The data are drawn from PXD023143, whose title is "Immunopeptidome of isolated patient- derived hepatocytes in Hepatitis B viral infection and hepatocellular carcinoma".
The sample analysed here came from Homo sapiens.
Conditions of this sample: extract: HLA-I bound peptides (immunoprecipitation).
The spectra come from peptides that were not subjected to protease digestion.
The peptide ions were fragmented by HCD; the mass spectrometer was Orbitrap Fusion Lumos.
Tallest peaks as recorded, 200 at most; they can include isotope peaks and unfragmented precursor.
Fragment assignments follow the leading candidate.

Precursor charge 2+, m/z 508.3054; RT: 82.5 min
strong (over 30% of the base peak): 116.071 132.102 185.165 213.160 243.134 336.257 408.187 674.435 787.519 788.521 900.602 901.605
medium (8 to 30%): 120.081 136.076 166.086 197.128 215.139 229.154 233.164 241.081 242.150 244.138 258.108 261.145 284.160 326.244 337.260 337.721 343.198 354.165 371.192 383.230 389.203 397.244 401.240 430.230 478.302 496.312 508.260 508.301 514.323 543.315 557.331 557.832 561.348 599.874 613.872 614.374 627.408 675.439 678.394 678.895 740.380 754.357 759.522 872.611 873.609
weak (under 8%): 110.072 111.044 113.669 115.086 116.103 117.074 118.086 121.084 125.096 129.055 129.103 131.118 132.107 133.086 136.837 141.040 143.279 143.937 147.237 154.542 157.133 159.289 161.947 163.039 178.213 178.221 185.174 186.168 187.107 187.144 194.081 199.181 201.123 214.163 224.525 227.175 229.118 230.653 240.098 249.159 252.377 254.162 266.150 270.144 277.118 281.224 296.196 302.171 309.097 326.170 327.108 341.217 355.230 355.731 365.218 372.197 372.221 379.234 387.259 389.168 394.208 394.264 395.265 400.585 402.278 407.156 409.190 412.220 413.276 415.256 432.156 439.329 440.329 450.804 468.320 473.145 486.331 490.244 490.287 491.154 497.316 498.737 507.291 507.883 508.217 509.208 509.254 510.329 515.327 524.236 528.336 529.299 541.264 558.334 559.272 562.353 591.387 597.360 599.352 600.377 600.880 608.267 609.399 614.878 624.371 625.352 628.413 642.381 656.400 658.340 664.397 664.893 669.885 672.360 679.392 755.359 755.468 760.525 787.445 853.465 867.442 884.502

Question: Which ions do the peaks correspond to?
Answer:
- y1, 132.102
- a2, 185.165
- a2 M+1, 186.168
- b2, 213.160
- b2 M+1, 214.163
- y2-H2O, 243.134
- y2-H2O M+1, 244.138
- y2, 261.145
- int IST-H2O, 284.160
- int IST, 302.171
- b3, 326.244
- int TLQ, 343.198
- y3-H2O, 371.192
- y3-H2O M+1, 372.197
- y3, 389.203
- b4, 413.276
- int LIST, 415.256
- int STLQ, 430.230
- a5, 486.331
- b5-H2O, 496.312
- b5-H2O M+1, 497.316
- b5, 514.323
- b5 M+1, 515.327
- b6-H2O, 609.399
- b6, 627.408
- b6 M+1, 628.413
- y6-H2O, 672.360
- b7, 755.468
- b8, 884.502

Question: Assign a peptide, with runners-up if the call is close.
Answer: VLISTLQEL 0.99

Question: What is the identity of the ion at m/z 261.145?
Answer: m/z 261.145: y2, the last 2 residues (EL), charge 1+.

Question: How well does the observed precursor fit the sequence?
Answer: Calculated m/z 508.3053 implies an error of +0.1 ppm.